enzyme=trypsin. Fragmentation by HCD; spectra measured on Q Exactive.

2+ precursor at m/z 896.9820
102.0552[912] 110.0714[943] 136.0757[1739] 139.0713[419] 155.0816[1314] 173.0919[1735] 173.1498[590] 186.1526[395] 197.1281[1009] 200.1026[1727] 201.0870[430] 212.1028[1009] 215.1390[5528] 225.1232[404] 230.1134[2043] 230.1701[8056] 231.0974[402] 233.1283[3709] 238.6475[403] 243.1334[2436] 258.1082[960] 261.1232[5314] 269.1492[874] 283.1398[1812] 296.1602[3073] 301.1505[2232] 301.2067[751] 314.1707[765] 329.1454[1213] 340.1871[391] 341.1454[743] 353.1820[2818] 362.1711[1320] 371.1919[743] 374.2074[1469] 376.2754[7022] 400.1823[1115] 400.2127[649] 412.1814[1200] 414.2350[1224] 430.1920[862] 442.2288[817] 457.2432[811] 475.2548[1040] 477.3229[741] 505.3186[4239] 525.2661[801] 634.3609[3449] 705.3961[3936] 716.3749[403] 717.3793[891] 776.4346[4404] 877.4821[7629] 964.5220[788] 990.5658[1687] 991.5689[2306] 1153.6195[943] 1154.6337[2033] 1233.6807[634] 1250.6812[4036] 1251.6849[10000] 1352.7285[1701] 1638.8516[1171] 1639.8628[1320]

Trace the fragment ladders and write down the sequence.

The 2+ precursor at m/z 896.9820 corresponds to a neutral mass of 1791.949 Da.

y series read C-terminus first; origin at water plus a proton (19.018):
y1 376.2754: +357.2576 = K(+229.16)
y2 505.3186: +129.0432 = E
y3 634.3609: +129.0423 = E
y4 705.3961: +71.0352 = A
y5 776.4346: +71.0385 = A
y6 877.4821: +101.0475 = T
y7 990.5658: +113.0837 = L/I
y8 1153.6195: +163.0537 = Y
y9 1250.6812: +97.0617 = P
Intact peptide (MH+) less the final y ion: 542.28 = a stretch of undetermined residues

b series from the N-terminal end, starting value H+ (1.007):
b2 243.1334: +242.1261 = a gap that could be E + L/I
b3 314.1707: +71.0373 = A
b4 371.1919: +57.0212 = G
b5 442.2288: +71.0369 = A

Across the two ladders, b 442.2288 to the complement of y 1250.6812: 101.05 = T

From these steps alone: [242.1261]AGATPYLTAAEEK[+229.1629]. I and L are not distinguished.

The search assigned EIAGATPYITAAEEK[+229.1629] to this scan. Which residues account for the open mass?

Gap 242.1261 -> EI (242.127)
The whole peptide comes to 1791.946 Da, against 1791.949 measured.

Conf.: 99%
Interpreted peaks: 102.0552 a1; 136.0757 immonium Y; 155.0816 internal AT-H2O; 173.0919 internal AT; 200.1026 internal AGA; 201.0870 internal AE; 212.1028 internal GAT-H2O; 215.1390 a2; 225.1232 b2-H2O; 230.1134 internal GAT; 230.1701 whole tag; 233.1283 internal PY-CO; 243.1334 b2; 261.1232 internal PY; 296.1602 b3-H2O; 301.1505 internal AGAT; 314.1707 b3; 353.1820 b4-H2O; 362.1711 internal TPY; 371.1919 b4; 374.2074 internal PYI; 376.2754 y1; 414.2350 a5; 442.2288 b5; 475.2548 internal TPYI; 505.3186 y2; 525.2661 b6-H2O; 634.3609 y3; 705.3961 y4; 776.4346 y5; 877.4821 y6; 990.5658 y7; 1153.6195 y8; 1250.6812 y9